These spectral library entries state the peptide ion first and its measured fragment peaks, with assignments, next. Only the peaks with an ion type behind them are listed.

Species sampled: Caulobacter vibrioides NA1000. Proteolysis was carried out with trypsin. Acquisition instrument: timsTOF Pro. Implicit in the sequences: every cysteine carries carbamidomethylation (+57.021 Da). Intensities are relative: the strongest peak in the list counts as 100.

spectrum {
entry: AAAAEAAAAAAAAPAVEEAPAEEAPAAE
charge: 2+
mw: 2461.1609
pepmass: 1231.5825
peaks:
peak 311.169 11 AAAP internal
peak 387.186 100 y4
peak 396.190 7 b5-H2O
peak 427.179 9 EEAP internal
peak 458.230 8 y5
peak 556.268 16 b7
peak 569.254 18 y6-H2O
peak 587.264 7 y6
peak 627.304 37 b8
peak 698.349 72 b9
peak 716.318 11 y7
peak 769.380 26 b10
peak 840.415 31 b11
peak 884.400 24 y9
peak 911.455 78 b12
peak 955.438 6 y10
peak 982.495 65 b13
peak 1079.566 7 b14
peak 1150.576 7 b15
peak 1249.647 7 b16
peak 1250.644 9 b16 13C
peak 1480.672 20 y15
peak 1551.690 7 y16
peak 1578.774 9 b19
peak 1622.754 13 y17
}
Confidence: secure, 99%